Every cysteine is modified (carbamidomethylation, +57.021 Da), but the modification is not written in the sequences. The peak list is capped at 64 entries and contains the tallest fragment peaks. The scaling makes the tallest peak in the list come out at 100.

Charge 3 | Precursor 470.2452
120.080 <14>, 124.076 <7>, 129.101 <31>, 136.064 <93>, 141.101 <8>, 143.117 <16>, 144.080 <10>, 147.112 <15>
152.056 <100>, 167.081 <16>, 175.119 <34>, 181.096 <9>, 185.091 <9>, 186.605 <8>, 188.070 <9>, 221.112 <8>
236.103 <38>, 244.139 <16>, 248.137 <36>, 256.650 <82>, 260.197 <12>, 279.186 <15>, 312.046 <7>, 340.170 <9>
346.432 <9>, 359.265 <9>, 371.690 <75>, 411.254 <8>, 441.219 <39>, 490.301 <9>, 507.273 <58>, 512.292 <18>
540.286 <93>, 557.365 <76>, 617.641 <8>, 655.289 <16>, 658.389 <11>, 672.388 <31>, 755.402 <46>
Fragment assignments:
147.112  y1 +K
260.197  y2 +L
359.265  y3 +V
557.365  y5 +PT
279.186  y5²⁺
672.388  y6 +D
244.139  b2 +RS
186.605  b3²⁺ +Q
129.101  y1-H2O
441.219  b4-H3PO4
221.112  b4-H3PO4²⁺
540.286  b5-H3PO4
Likeliest peptide: RSQS(+79.97)VVDPTVLK
Assignment confidence: fairly high, 95%
Alternatives: RS(+79.97)QSVVDPTVLK (very low, 5%)
The site of the modification is ambiguous.
Modifications: phosphorylation on S4
Calculated monoisotopic mass: 1407.7123 Da
Error: +1.0 ppm
Backbone bonds with an ion: 7 of 11
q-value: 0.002
From protein: Clavesin-2 (CLVS2, Q5SYC1)
Precursor neutral mass: 1407.714 Da

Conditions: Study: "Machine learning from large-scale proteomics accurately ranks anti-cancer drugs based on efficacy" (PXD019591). Species of origin: Homo sapiens. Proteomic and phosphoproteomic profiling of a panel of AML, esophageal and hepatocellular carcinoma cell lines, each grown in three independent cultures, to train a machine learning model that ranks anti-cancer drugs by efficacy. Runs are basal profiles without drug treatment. Experimental condition: material: cancer cell line. Proteins were cut into peptides with trypsin. What were the spectra measured on? Q Exactive Plus.